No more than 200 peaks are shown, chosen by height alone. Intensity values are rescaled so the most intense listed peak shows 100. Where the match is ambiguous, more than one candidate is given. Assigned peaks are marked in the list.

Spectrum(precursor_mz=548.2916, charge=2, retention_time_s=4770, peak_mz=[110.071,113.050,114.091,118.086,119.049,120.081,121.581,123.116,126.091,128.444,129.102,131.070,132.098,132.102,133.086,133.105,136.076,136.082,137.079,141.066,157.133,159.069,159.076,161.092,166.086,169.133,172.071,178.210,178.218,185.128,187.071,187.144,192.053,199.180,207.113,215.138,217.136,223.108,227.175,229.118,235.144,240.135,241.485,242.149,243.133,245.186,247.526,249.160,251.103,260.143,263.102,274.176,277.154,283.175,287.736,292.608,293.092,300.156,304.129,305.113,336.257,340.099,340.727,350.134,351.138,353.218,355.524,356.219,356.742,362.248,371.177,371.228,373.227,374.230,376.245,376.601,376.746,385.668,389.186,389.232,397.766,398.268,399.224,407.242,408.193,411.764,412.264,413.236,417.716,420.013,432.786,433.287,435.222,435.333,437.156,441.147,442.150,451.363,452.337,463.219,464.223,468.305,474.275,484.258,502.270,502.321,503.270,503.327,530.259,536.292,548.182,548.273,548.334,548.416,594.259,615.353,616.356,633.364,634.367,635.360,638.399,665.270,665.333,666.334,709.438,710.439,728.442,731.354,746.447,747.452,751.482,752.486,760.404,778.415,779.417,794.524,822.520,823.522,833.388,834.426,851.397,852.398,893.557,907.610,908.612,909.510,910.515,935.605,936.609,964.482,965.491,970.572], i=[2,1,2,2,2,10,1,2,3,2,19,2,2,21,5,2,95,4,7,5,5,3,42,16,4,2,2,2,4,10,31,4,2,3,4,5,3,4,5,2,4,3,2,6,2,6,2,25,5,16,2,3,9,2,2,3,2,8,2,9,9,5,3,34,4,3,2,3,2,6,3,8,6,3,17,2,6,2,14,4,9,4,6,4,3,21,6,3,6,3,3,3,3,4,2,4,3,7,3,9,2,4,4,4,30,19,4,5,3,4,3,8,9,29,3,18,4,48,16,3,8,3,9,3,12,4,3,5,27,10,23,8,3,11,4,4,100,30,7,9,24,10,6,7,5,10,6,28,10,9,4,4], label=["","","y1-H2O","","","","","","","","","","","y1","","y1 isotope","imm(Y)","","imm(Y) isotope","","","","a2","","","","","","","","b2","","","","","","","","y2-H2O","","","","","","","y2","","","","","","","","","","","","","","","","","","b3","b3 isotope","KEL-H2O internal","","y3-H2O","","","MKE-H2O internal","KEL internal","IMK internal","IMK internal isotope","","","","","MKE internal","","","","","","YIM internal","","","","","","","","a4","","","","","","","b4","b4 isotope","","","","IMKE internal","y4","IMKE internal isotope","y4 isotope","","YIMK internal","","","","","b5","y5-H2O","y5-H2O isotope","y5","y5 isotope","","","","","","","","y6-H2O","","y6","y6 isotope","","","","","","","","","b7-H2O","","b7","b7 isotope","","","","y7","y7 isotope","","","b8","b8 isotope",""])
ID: DAYIMKELL
Conf.: 99%
Modified residues: none
Calculated monoisotopic mass: 1094.5682 Da
Cleavages seen: 6 of 8
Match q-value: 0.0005
Species: Homo sapiens
Neutral mass: 1094.569 Da

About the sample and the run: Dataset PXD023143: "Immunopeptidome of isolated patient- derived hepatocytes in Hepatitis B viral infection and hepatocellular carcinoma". The sample was taken from Homo sapiens. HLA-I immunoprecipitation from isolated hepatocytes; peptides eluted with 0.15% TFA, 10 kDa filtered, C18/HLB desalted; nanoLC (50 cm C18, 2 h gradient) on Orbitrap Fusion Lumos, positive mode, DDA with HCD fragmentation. Experimental condition: extract: HLA-I bound peptides (immunoprecipitation). Measurement was carried out with no protease digestion. Acquisition details: instrument Orbitrap Fusion Lumos, fragmentation HCD.